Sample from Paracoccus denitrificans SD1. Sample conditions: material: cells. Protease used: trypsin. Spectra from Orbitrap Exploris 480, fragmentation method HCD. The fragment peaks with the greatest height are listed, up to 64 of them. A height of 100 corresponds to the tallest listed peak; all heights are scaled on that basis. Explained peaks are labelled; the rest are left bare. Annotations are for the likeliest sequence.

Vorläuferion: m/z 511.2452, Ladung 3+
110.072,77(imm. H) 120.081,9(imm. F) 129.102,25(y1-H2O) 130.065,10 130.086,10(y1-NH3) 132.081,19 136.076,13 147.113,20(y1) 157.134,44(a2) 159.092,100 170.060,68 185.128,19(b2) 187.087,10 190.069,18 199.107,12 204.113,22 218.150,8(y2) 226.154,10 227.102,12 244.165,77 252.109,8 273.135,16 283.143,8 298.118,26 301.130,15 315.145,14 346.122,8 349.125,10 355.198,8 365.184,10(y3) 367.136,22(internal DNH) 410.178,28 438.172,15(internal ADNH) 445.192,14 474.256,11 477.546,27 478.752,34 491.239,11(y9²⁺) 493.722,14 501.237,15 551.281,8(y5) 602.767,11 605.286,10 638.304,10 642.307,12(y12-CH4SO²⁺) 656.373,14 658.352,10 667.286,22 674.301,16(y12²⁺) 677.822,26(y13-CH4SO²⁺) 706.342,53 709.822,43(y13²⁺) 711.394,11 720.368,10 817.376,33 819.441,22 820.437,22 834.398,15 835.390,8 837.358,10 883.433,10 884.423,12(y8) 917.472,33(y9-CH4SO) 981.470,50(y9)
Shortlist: {"LADNHPGFESVM[Oxidation]AK": 0.99}
Matched intensity: 34%; Cleavages seen: 8 of 13; Measured neutral mass: 1530.714 Da; Order not fixed by the main ion series: D3-H5, G7-E9, S10-V11